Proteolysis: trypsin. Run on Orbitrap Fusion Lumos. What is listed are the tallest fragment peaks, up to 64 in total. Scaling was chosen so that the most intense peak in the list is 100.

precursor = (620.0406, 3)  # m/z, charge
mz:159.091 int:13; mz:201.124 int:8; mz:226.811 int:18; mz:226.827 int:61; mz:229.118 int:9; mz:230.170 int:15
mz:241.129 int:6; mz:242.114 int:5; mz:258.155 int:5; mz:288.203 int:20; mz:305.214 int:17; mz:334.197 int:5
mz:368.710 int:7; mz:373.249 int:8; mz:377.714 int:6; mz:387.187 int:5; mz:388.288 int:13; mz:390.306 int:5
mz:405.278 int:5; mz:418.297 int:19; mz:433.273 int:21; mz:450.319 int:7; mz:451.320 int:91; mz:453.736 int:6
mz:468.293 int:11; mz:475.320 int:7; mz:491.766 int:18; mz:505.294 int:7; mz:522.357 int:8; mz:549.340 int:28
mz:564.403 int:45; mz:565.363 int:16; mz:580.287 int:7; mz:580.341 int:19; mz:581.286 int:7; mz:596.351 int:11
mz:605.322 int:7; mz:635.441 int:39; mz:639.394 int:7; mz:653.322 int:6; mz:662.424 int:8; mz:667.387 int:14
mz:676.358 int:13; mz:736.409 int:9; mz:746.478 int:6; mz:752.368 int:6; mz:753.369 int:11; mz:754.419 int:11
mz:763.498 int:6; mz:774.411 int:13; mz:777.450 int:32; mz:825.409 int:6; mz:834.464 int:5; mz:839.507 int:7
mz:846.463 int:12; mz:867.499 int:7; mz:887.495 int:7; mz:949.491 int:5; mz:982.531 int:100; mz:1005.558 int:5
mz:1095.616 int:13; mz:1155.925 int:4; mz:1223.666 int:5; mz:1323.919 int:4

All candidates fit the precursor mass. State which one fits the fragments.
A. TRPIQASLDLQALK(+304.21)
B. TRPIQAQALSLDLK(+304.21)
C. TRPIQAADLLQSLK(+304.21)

A
Count of matched b and y ions: 16 for A, 7 for B and 7 for C.

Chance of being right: 0.99
Assignments:
201.124	int SL
229.118	int LD
241.129	b2-NH3
258.155	b2
305.214	intact tag
334.197	b6²⁺
368.710	b7-H2O²⁺
377.714	b7²⁺
387.187	int ASLD
451.320	y1
468.293	b4
491.766	b9²⁺
564.403	y2
596.351	b5
635.441	y3
639.394	a6
667.387	b6
736.409	b7-H2O
746.478	y4-NH3
754.419	b7
763.498	y4
839.507	a8
867.499	b8
982.531	b9
1095.616	b10
1223.666	b11